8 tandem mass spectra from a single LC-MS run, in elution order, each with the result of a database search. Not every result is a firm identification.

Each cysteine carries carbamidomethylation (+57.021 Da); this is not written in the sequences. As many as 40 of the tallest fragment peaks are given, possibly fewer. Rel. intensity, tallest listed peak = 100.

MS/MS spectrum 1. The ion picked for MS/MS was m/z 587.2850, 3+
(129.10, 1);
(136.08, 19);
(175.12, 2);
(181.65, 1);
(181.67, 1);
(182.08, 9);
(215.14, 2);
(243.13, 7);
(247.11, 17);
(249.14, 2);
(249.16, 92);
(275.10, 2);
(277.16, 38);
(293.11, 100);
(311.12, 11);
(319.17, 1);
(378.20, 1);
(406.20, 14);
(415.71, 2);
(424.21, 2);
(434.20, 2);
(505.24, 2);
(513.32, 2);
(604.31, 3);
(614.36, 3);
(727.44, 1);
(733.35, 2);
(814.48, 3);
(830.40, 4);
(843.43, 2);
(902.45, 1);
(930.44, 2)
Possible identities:
1. RLW[+15.9949]ENAGSPEVDTNR | doubtful
Fragment ions: 175.12 y1 | 415.71 y7++ | 505.24 y4 | 604.31 y5 | 733.35 y6 | 830.40 y7 | 902.45 a8 | 930.44 b8

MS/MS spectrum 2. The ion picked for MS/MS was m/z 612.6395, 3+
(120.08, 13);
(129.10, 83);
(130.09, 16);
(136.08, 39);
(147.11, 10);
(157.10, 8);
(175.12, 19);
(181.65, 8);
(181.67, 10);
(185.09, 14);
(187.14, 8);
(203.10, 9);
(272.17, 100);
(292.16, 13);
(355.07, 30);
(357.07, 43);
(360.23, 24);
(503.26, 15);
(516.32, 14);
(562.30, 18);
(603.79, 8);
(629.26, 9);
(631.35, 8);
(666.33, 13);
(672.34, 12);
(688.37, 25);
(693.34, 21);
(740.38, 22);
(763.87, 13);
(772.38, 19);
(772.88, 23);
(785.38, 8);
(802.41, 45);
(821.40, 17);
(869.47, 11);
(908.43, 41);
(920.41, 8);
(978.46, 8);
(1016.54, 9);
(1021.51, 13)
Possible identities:
1. YKPPEGM[+15.9949]TLNGDGVGGVK picked at isotope +1 | confident
Modifications: oxidation on M7
From protein: Toxin Rv0910 (Rv0910, P9WJ05)
Position in protein: 71-88
Fragment ions: 129.10 y1-H2O | 130.09 y1-NH3 | 136.08 imm. Y | 147.11 y1 | 292.16 b2 | 360.23 y4 | 516.32 y6 | 629.26 internal PPEGM[+15.9949]T | 631.35 y7 | 672.34 b6 | 688.37 y8 | 740.38 y16-CH4SO++ | 763.87 y16-NH3++ | 772.38 y16++ | 772.88 y16++ isotope | 785.38 y9-NH3 | 802.41 y9 | 920.41 b8 | 1016.54 y11

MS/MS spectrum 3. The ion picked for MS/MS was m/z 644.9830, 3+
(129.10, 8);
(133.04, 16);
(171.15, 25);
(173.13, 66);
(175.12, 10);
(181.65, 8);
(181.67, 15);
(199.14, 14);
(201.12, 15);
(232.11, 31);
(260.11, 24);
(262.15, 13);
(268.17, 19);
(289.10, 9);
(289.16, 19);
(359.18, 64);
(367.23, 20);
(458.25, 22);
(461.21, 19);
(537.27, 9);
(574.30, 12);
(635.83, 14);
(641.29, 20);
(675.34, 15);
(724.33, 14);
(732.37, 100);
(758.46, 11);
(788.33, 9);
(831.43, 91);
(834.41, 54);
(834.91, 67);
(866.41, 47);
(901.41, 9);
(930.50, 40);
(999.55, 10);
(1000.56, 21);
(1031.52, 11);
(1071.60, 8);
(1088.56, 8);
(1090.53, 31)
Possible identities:
1. TVFSRPGSAGALM[+15.9949]SYESR picked at isotope +1 | fairly confident
Modifications: oxidation on M13
From protein: Probable aldehyde dehydrogenase (Rv0458, P9WNY1)
Position in protein: 2-19
Fragment ions: 173.13 a2 | 175.12 y1 | 201.12 b2 | 262.15 y2 | 574.30 b5-NH3 | 641.29 y5 | 788.33 y6 | 834.41 y16-CH4SO++ | 834.91 y16-CH4SO++ isotope | 866.41 y16++ | 901.41 y7 | 1031.52 b11

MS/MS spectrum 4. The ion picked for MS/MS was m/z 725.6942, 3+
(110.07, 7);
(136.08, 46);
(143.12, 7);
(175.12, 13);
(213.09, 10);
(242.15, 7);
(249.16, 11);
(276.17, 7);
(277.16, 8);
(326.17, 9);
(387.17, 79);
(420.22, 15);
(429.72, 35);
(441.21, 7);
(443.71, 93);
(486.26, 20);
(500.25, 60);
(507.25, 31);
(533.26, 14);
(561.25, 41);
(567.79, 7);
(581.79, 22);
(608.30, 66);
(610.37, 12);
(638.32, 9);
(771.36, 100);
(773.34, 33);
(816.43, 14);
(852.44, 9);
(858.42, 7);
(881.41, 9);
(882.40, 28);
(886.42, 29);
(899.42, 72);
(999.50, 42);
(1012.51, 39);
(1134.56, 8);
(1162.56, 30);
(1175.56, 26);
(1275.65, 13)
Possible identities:
1. SAAHGHPDILYLQYTSGSTR picked at isotope +1 | confident
Modifications: none
From protein: Putative fatty-acid--CoA ligase fadD25 (fadD25, P9WQ45)
Position in protein: 161-180
Fragment ions: 110.07 imm. H | 136.08 imm. Y | 175.12 y1 | 213.09 internal PD | 242.15 internal LQ | 249.16 internal LY-CO | 276.17 y2 | 277.16 internal LY | 326.17 internal PDI | 387.17 b8++ | 420.22 y4 | 441.21 y8-H2O++ | 443.71 b9++ | 500.25 b10++ | 507.25 y5 | 533.26 a6 | 561.25 b6 | 581.79 b11++ | 608.30 y6 | 638.32 b12++ | 771.36 y7 | 773.34 b8 | 858.42 a9 | 881.41 y8-H2O | 882.40 y8-NH3 | 886.42 b9 | 899.42 y8 | 999.50 b10 | 1012.51 y9 | 1162.56 b11 | 1175.56 y10 | 1275.65 b12

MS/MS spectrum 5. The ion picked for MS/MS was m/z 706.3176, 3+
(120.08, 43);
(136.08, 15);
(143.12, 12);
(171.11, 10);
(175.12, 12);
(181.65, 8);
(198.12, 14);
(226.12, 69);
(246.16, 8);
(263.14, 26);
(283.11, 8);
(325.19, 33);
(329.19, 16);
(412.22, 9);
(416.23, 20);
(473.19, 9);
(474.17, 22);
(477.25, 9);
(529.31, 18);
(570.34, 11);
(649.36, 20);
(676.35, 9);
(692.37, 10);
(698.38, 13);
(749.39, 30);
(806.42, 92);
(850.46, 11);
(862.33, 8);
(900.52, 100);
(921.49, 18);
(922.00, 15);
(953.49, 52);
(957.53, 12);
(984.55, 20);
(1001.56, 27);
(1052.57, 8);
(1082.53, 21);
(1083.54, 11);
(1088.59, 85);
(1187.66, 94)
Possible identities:
1. M[+15.9949]YYSVSDTAEFGGYLSGPR picked at isotope +1 | confident
Modifications: oxidation on M1
From protein: Ketol-acid reductoisomerase (NADP(+)) (ilvC, P9WKJ7)
Position in protein: 248-266
Fragment ions: 120.08 imm. F | 136.08 imm. Y | 175.12 y1 | 283.11 a2 | 329.19 y3 | 416.23 y4 | 474.17 b3 | 477.25 y9++ | 529.31 y5 | 692.37 y6 | 749.39 y7 | 806.42 y8 | 862.33 b7 | 953.49 y9 | 1082.53 y10

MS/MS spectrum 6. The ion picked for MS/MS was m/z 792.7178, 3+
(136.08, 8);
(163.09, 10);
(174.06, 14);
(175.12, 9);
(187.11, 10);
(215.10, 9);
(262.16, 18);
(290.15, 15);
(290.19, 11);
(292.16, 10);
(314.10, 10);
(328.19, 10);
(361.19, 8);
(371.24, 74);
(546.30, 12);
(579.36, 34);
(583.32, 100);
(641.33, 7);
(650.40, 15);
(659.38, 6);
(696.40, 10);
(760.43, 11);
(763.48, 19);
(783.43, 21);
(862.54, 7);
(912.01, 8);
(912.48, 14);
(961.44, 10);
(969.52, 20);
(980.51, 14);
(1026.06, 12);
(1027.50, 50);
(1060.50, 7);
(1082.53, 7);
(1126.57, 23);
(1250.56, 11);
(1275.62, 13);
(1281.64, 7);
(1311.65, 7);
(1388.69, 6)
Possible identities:
1. W[+3.9949]VASVEELM[+15.9949]NAVDESIPDPVR | fairly confident
Modifications: oxidation to kynurenine on W1 and oxidation on M9
From protein: Elongation factor Tu (tuf, P9WNN1)
Position in protein: 186-206
Fragment ions: 163.09 a1 | 175.12 y1 | 187.11 internal SV | 215.10 internal VD | 262.16 a2 | 290.15 b2 | 292.16 y5++ | 361.19 b3 | 371.24 y3 | 583.32 y5 | 696.40 y6 | 783.43 y7 | 912.48 y8 | 1027.50 y9 | 1126.57 y10 | 1250.56 b11 | 1311.65 y12

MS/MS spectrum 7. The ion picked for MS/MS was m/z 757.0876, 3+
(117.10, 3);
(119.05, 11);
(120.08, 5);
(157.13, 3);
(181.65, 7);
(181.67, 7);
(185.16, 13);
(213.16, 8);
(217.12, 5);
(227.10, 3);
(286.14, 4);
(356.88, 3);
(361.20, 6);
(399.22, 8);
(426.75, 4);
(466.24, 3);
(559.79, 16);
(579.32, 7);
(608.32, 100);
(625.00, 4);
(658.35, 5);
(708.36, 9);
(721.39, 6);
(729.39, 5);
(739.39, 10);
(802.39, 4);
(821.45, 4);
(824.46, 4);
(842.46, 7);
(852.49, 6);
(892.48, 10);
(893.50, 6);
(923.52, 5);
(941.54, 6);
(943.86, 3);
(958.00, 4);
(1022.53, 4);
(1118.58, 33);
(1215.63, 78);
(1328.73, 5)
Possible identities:
1. VIDAVATSLALPPEALELTW[+3.9949]R | tentative
Fragment ions: 185.16 a2 | 213.16 b2 | 227.10 internal PE | 286.14 internal DAV | 399.22 b4 | 466.24 y3 | 559.79 y9++ | 579.32 y4 | 608.32 y10++ | 708.36 y5 | 739.39 b8-H2O | 821.45 y6 | 842.46 y15-NH3++ | 852.49 b9-H2O | 892.48 y7 | 923.52 b10-H2O | 941.54 b10 | 1118.58 y9 | 1215.63 y10 | 1328.73 y11

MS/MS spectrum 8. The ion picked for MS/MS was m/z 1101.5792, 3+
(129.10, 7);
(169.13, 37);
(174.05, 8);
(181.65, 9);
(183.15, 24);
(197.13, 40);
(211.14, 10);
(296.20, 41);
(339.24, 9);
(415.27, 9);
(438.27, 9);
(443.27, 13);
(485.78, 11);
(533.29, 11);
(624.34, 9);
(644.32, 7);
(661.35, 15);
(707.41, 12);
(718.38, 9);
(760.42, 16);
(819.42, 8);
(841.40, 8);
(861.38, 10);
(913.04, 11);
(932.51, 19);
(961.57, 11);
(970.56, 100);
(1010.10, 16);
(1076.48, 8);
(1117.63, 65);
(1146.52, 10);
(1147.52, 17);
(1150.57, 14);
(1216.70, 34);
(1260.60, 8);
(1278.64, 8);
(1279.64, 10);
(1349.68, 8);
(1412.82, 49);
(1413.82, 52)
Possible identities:
1. KPITYDTLW[+31.9898]QADTDPLPVVFPIVQGELSK | fairly confident
Modifications: dioxidation on W9
From protein: Immunogenic protein MPT64 (mpt64, P9WIN9)
Position in protein: 140-168
Fragment ions: 129.10 y1-H2O | 169.13 internal PV-CO | 183.15 internal PI-CO | 197.13 internal PV | 211.14 internal PI | 296.20 internal PVV | 339.24 b3 | 438.27 internal PIVQ | 443.27 internal PVVF | 485.78 y9++ | 533.29 y5 | 624.34 internal PIVQGE | 644.32 y6-NH3 | 661.35 y6 | 718.38 b6 | 760.42 y7 | 819.42 b7 | 932.51 b8 | 970.56 y9 | 1117.63 y10 | 1216.70 y11 | 1278.64 b10 | 1279.64 b10 isotope | 1349.68 b11 | 1412.82 y13 | 1413.82 y13 isotope

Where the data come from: The sample derives from Mycobacterium tuberculosis H37Rv. Digestion protease: trypsin. Instrument of acquisition: Orbitrap Eclipse.